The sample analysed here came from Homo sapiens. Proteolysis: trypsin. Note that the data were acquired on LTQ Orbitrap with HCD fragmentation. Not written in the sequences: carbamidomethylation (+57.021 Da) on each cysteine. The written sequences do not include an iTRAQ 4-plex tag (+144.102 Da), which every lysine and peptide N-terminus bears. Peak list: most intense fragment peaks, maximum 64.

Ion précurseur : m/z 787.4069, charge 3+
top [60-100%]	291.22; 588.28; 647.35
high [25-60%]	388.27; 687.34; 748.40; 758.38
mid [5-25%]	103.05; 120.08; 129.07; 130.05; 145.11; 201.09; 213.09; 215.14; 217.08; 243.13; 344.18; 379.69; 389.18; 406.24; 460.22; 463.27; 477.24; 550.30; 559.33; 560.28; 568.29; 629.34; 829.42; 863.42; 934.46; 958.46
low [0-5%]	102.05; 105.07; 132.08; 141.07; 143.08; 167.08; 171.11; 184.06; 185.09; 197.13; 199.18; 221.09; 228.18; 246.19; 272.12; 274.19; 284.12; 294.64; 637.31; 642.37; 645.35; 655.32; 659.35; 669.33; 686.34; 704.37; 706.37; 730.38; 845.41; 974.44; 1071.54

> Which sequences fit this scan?
EDAQVAAEILEIADTPSGDK
Certainty: high, 99%

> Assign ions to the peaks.
102.05,imm E
143.08,internal AA
145.11,intact tag
167.08,internal PS-H2O
171.11,internal VA
185.09,internal PS
201.09,internal AE
215.14,internal EI-CO
217.08,internal DT
243.13,internal EI
272.12,internal AAE
274.19,y1-NH3
291.22,y1
389.18,b2
406.24,y2
460.22,b3
463.27,y3
550.30,y4
560.28,a4
588.28,b4
629.34,y5-H2O
645.35,y11^2
647.35,y5
659.35,a5
669.33,b5-H2O
687.34,b5
730.38,y6-H2O
748.40,y6
758.38,b6
829.42,b7
845.41,y7-H2O
863.42,y7
934.46,y8
958.46,b8
1071.54,b9

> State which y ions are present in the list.
y1, y2, y3, y4, y5, y6, y7, y8 and y11.

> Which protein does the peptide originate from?
Annexin A6 (ANXA6, P08133), residues 521 to 540.

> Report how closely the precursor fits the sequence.
The expected m/z is 787.4072, making the error -0.4 ppm.